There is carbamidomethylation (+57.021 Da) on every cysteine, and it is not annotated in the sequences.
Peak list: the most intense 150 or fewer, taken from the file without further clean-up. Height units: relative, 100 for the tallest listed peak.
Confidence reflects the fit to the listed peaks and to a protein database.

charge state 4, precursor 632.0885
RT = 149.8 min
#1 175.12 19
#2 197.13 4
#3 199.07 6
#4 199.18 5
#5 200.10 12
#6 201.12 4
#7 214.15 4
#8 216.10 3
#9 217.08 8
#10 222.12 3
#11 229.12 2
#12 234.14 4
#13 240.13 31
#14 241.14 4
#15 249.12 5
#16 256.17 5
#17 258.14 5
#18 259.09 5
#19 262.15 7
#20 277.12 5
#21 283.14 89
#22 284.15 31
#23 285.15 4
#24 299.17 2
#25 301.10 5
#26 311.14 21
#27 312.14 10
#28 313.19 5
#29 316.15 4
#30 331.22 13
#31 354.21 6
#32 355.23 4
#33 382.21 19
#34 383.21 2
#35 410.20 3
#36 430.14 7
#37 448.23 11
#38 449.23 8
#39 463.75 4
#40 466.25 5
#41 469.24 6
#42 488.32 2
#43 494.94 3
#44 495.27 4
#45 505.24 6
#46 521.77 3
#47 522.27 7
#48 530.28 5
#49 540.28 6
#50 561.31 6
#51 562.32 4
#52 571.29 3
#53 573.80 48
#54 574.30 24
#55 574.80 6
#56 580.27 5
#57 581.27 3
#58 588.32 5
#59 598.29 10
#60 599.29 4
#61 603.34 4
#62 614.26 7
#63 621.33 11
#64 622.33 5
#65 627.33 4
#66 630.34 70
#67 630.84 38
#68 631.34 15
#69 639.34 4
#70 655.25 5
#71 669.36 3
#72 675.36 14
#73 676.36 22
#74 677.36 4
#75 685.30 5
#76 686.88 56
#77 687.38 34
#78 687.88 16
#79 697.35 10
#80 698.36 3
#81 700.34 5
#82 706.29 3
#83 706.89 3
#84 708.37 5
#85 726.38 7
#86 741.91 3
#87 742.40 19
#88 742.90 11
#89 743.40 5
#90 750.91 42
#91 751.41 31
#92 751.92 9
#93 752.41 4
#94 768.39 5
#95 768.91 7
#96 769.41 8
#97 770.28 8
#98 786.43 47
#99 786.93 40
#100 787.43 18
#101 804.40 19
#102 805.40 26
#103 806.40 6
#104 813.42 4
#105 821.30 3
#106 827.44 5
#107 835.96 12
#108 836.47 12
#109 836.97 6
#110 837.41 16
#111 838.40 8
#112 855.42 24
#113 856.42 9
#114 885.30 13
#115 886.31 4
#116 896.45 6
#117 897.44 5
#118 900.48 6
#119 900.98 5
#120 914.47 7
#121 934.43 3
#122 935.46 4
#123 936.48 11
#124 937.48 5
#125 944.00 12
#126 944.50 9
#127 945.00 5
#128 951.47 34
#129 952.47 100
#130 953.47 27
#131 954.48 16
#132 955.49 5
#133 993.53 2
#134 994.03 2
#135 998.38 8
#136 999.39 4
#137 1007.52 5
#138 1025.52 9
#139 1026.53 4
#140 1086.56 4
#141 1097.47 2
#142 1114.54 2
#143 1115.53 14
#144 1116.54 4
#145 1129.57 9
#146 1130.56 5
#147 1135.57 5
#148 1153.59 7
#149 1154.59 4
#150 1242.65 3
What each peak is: 175.12 = y1, 331.22 = y2, 588.32 = y4, 466.25 = y7++, 530.28 = y8++, 573.80 = y9++, 630.34 = y10++, 686.88 = y11++, 750.91 = y12++, 786.43 = y13++, 835.96 = y14++, 900.48 = y15++, 944.00 = y16++, 993.53 = y17++, 258.14 = b2, 540.28 = b5, 639.34 = b6, 726.38 = b7, 855.42 = b8, 1025.52 = b10, 1153.59 = b11, 222.12 = y3-NH3++, 571.29 = y4-NH3, 700.34 = y5-NH3, 813.42 = y6-NH3, 914.47 = y7-NH3, 1129.57 = y9-NH3, 741.91 = y12-H2O++, 742.40 = y12-NH3++, 240.13 = b2-H2O, 522.27 = b5-H2O, 621.33 = b6-H2O, 708.37 = b7-H2O, 837.41 = b8-H2O, 838.40 = b8-NH3, 936.48 = b9-H2O, 1007.52 = b10-H2O, 1135.57 = b11-H2O, 199.07 = internal SE-H2O, 200.10 = internal AQ, 201.12 = internal IS, 216.10 = internal SQ, 217.08 = internal SE, 229.12 = internal EV, 299.17 = internal VAQ, 313.19 = internal AQL, 316.15 = internal VSE, 355.23 = internal QLI, 382.21 = internal PGQV, 469.24 = internal PGQVS, 241.14 = b2-H2O isotope, 383.21 = internal PGQV isotope, 574.30 = y9++ isotope, 574.80 = y9++ 2nd isotope, 630.84 = y10++ isotope, 631.34 = y10++ 2nd isotope, 687.38 = y11++ isotope, 687.88 = y11++ 2nd isotope, 742.90 = y12-NH3++ isotope, 743.40 = y12-NH3++ 2nd isotope, 751.41 = y12++ isotope, 751.92 = y12++ 2nd isotope, 786.93 = y13++ isotope, 787.43 = y13++ 2nd isotope, 836.47 = y14++ isotope, 836.97 = y14++ 2nd isotope, 856.42 = b8 isotope, 900.98 = y15++ isotope, 937.48 = b9-H2O isotope, 944.50 = y16++ isotope, 945.00 = y16++ 2nd isotope, 994.03 = y17++ isotope, 1026.53 = b10 isotope, 1130.56 = y9-NH3 isotope, 1154.59 = b11 isotope
Possible sequences: {"EKPGQVSEVAQLISQTLEQERR": 0.99}
PTMs: none | Formula: C106H181N33O38 | Theoretical neutral mass: 2524.3245 Da | Share of listed intensity explained: 56% | From protein: Neurabin-1 (Ppp1r9a, H3BJD6) | Protein positions: 592-613 | Organism: Mus musculus
Apparently also in the isolation window: FYFENLWSR/2 at m/z 631.30, with 262.15 = y2, 311.14 = b2, 448.23 = y3, 561.31 = y4, 675.36 = y5, 804.40 = y6, 951.47 = y7, 1114.54 = y8

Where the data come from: Sample species: Mus musculus. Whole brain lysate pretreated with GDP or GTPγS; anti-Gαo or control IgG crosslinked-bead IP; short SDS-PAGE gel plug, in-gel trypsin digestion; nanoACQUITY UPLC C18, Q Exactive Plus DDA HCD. The sample: material: whole brain lysate immunoprecipitate; treatment: anti-Gαo IP, GTPγS; dose: 100 µM nucleotide; extract: gel plug in-gel tryptic digest. The proteins underwent trypsin digestion. The fragmentation method was HCD, and the measurements were made on Q Exactive Plus.